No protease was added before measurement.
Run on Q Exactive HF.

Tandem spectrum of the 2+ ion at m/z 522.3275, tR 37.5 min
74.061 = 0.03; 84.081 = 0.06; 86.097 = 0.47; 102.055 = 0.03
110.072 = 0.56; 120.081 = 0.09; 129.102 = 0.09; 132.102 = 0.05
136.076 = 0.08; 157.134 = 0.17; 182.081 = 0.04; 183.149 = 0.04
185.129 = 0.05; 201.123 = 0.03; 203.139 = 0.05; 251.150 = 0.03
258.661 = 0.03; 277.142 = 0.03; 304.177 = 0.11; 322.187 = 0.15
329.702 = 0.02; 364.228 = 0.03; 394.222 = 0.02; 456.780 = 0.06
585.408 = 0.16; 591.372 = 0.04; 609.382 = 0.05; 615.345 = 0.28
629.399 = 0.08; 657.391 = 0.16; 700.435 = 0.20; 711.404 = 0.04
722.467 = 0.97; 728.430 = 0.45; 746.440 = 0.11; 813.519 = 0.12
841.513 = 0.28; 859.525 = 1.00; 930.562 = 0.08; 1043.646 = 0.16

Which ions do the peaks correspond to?
y1 +L at 132.102, y2 +A at 203.139, y5 +RIL at 585.408, y6 +H at 722.467, y7 +H at 859.525, b2 +AL at 185.129, b3 +H at 322.187, b5 +HR at 615.345, b6 +I at 728.430, b7 +L at 841.513, b8^2 +A at 456.780, b3-H2O at 304.177, b6-NH3 at 711.404, a2 at 157.134, a6 at 700.435, a7 at 813.519, p at 1043.646, internal-LH at 251.150, L/I immonium at 86.097, H immonium at 110.072

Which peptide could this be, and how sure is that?
1) ALHHRILAL, very high

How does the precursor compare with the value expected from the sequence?
Theoretical m/z 522.3273; mass error +0.4 ppm.

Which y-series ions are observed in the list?
y1, y2, y5, y6 and y7.

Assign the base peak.
The signal at m/z 859.525 corresponds to y7, namely the last 7 residues (HHRILAL), charge 1+.

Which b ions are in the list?
b2, b3, b5, b6, b7 and b8.